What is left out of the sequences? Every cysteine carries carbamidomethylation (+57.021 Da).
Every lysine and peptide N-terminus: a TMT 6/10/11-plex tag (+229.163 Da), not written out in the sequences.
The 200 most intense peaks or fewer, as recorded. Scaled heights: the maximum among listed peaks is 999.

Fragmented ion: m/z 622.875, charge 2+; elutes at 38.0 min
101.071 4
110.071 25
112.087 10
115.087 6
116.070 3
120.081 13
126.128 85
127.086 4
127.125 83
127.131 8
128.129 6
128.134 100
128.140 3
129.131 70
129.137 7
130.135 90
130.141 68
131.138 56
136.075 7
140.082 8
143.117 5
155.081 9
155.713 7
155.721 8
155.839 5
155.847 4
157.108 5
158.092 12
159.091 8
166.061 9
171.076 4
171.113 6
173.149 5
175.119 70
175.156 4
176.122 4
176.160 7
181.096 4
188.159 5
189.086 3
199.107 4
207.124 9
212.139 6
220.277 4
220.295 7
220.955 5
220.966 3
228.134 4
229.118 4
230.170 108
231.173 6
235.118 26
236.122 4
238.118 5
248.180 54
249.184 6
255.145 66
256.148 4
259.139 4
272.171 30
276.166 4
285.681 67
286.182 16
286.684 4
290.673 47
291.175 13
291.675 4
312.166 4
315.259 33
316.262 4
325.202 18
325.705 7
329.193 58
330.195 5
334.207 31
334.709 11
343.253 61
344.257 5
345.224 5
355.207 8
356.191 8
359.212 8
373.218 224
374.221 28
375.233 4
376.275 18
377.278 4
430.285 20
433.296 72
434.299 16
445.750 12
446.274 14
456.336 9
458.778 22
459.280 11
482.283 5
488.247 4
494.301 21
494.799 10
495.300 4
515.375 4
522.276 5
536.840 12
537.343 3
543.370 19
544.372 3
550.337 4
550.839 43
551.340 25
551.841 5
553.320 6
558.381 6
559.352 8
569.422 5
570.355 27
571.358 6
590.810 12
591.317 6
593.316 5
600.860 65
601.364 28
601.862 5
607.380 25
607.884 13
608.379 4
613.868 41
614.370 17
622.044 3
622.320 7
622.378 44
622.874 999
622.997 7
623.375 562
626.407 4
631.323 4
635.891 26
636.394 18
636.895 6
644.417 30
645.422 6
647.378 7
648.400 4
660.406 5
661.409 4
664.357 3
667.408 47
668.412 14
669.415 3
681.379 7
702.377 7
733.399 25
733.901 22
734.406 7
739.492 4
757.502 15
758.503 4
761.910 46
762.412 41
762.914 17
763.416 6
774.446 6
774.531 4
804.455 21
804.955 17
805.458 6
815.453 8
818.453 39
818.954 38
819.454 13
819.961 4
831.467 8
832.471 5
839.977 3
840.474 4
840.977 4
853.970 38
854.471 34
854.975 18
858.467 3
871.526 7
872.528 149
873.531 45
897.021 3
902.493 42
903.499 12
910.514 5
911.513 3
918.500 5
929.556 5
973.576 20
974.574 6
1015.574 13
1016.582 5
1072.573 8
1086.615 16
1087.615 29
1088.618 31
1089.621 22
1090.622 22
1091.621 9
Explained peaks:
175.119	y1
272.171	y2
373.218	y3
488.247	y4
702.377	y6
815.453	y7
902.493	y8
343.253	b1
430.285	b2
543.370	b3
644.417	b4
757.502	b5
872.528	b6
973.576	b7
157.108	y1-H2O
158.092	y1-NH3
255.145	y2-NH3
355.207	y3-H2O
356.191	y3-NH3
626.407	b4-H2O
739.492	b5-H2O
315.259	a1
515.375	a3
613.868	parent-H2O(2+)
622.874	parent(2+)
112.087	immonium R-NH3
230.170	tag ion
126.128	tag reporter
127.125	tag reporter
127.131	tag reporter
128.129	tag reporter
128.134	tag reporter
128.140	tag reporter
129.131	tag reporter
129.137	tag reporter
130.135	tag reporter
130.141	tag reporter
131.138	tag reporter
176.122	y1+i
231.173	tag ion+i
256.148	y2-NH3+i
316.262	a1+i
344.257	b1+i
374.221	y3+i
544.372	b3+i
614.370	parent-H2O(2+)+i
623.375	parent(2+)+i
645.422	b4+i
758.503	b5+i
873.531	b6+i
903.499	y8+i
974.574	b7+i
Candidate peptides:
1) ISLTIDTPR	0.99
PTMs: only the fixed ones
Calculated monoisotopic mass: 1243.7339 Da
Matched intensity: 62%
Backbone bonds with an ion: 8 of 8
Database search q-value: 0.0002
From protein: Aminotransferase (DQK91_06245, A0A6P1ZI72)
Residues: 371-379
Observed mass: 1243.735 Da
Order taken from the database: none
Probable second peptide in the scan: DKVDAIIGPTTSGNTLAVTR (4+, m/z 622.61): y2 276.166, y3 375.233, y4 446.274, y5 559.352, y6 660.406, y7 774.446, y8 831.467, y9 918.500

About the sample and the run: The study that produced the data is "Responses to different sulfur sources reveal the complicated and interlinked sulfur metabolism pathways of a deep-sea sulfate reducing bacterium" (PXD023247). Species sampled: Oceanidesulfovibrio marinus. The sample: run type: fraction series; strain: CS1; material: cells. Proteolysis: trypsin. These are HCD spectra acquired on Q Exactive Plus.